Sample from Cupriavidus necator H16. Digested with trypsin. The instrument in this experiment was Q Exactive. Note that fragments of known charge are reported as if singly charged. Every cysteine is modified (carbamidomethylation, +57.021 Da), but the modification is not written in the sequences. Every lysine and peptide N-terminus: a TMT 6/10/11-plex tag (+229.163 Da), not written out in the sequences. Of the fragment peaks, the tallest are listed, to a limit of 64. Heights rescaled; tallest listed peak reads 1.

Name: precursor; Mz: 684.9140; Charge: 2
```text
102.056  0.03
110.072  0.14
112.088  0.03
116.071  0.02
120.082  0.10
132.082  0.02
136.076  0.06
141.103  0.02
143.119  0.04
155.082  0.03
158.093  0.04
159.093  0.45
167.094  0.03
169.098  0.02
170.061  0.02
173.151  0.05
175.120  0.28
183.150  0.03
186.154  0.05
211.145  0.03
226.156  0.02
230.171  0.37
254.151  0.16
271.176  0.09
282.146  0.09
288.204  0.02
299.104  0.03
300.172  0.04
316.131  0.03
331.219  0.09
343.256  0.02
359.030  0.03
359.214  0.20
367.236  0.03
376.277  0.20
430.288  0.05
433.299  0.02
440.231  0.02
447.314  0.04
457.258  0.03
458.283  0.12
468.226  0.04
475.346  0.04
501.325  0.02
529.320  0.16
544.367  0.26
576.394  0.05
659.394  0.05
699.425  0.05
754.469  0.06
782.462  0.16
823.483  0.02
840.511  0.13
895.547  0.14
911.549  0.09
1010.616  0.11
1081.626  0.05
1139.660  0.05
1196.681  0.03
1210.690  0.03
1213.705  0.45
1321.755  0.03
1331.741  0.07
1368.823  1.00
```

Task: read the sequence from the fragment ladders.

The 2+ precursor ion, m/z 684.9140, has neutral mass 1367.813 Da.

Series: y; read from: C-terminus; start: water plus a proton (19.018):
y1 175.120: +156.102 = R
y2 288.204: +113.084 = L/I
y 840.511: +552.307 = a gap of unknown composition
y 911.549: +71.038 = A
y 1010.616: +99.067 = V
How far from the last y ion to MH+? 358.20 = E with the terminal +229.16

b ladder, read from the N-terminal end, beginning with a proton (1.007):
b1 359.214: +358.207 = E with the terminal +229.16
b2 458.283: +99.069 = V
b3 529.320: +71.037 = A
b 782.462: +253.142 = a gap that may be P + R (this step gives no order)
b 895.547: +113.085 = L/I
b 1081.626: +186.079 = W
Step from the last b ion to MH+ less water: 269.18 = a gap that may be L/I + R (this step gives no order)

What the steps support is EVA(253.142 Da)LWLR; they leave the rest open. L stands for leucine or isoleucine, which have the same mass.

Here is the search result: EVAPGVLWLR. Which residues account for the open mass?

PGV weighs 253.143, for the gap of 253.142.
Its calculated mass is 1367.813 Da, and the precursor gives 1367.813.

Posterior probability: 0.99
Peak identities: {"102.056": "immonium E", "112.088": "immonium R-NH3", "158.093": "y1-NH3", "159.093": "immonium W", "175.120": "y1", "230.171": "tag ion", "254.151": "internal-PGV", "271.176": "y2-NH3", "288.204": "y2", "331.219": "a1", "359.214": "b1", "367.236": "internal-PGVL", "430.288": "a2", "457.258": "y3-NH3", "458.283": "b2", "501.325": "a3", "529.320": "b3", "754.469": "a6", "782.462": "b6", "823.483": "y7-NH3", "840.511": "y7", "895.547": "b7", "911.549": "y8", "1010.616": "y9", "1081.626": "b8", "1368.823": "precursor"}